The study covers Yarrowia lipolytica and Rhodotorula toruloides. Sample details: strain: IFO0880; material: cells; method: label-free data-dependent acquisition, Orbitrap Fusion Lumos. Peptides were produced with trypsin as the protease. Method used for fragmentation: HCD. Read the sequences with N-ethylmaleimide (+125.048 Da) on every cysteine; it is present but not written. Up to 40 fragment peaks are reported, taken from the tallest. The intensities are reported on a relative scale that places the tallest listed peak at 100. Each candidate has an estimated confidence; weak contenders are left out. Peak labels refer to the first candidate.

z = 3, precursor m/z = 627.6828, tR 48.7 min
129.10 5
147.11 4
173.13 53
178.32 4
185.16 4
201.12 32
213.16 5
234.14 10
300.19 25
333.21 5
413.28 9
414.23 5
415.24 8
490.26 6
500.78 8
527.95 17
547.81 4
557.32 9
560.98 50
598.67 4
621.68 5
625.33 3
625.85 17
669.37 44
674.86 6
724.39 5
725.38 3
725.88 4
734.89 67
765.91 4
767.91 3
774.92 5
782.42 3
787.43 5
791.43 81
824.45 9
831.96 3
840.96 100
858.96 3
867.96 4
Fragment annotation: 129.10 (y1-H2O); 147.11 (y1); 173.13 (a2); 185.16 (int IV-CO); 201.12 (b2); 213.16 (int IV); 234.14 (y2); 300.19 (b3); 333.21 (y3); 413.28 (b4); 500.78 (y10^2); 527.95 (y15^3); 547.81 (b10^2); 557.32 (y11^2); 560.98 (y16^3); 598.67 (y17^3); 621.68 (precursor-H2O^3); 625.85 (y12^2); 669.37 (y13^2); 725.38 (b14^2); 725.88 (y14-H2O^2); 734.89 (y14^2); 765.91 (b15-H2O^2); 774.92 (b15^2); 782.42 (y15-H2O^2); 787.43 (y8); 791.43 (y15^2); 824.45 (b16^2); 831.96 (y16-H2O^2); 840.96 (y16^2); 858.96 (b17-H2O^2); 867.96 (b17^2)
Matches:
1. SIVLMSHLGRPNGSVVSK (very high)
Modifications: none
Intensity explained: 94%
Cleavages seen: 13 of 17
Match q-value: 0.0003
From protein: Phosphoglycerate kinase (FGENESH: predicted gene_8.31, A0A061BI85)
Taxon: Rhodotorula toruloides
Observed mass: 1880.027 Da
Order not shown by the fragments: G9-R10, P11-S14